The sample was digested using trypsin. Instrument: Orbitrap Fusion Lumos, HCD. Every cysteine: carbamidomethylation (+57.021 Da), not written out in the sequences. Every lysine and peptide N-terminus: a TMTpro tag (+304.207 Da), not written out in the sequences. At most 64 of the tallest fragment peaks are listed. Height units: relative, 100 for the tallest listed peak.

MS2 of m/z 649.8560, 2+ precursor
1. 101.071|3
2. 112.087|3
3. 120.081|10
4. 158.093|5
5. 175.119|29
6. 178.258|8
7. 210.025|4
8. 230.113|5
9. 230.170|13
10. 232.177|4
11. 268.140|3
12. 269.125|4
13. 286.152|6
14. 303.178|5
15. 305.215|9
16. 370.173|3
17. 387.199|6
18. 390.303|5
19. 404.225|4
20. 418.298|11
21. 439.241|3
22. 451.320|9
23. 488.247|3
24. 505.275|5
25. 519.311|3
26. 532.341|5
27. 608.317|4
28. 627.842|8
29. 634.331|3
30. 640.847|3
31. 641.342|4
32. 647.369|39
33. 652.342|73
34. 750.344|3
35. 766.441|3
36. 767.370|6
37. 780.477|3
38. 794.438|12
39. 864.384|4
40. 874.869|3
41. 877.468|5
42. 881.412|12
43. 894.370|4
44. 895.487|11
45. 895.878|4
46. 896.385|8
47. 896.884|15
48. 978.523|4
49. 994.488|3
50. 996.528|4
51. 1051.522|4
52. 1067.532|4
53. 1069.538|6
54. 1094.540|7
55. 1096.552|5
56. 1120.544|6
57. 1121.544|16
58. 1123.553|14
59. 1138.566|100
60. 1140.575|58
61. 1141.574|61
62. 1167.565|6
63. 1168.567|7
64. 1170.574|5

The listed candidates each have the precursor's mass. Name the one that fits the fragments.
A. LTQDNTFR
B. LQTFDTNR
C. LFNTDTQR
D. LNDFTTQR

Select D (LNDFTTQR).

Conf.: very high, 99%
Labelled peaks:
101.071 Q immonium
112.087 R-NH3 immonium
120.081 F immonium
158.093 y1-NH3
175.119 y1
286.152 y2-NH3
303.178 y2
305.215 tag ion
387.199 y3-NH3
390.303 a1
404.225 y3
418.298 b1
488.247 y4-NH3
505.275 y4
532.341 b2
634.331 y5-H2O
640.847 p-H2O++
641.342 p-NH3++
647.369 b3
652.342 y5
750.344 y6-NH3
766.441 a4
767.370 y6
794.438 b4
864.384 y7-NH3
877.468 b5-H2O
881.412 y7
895.487 b5
978.523 b6-H2O
996.528 b6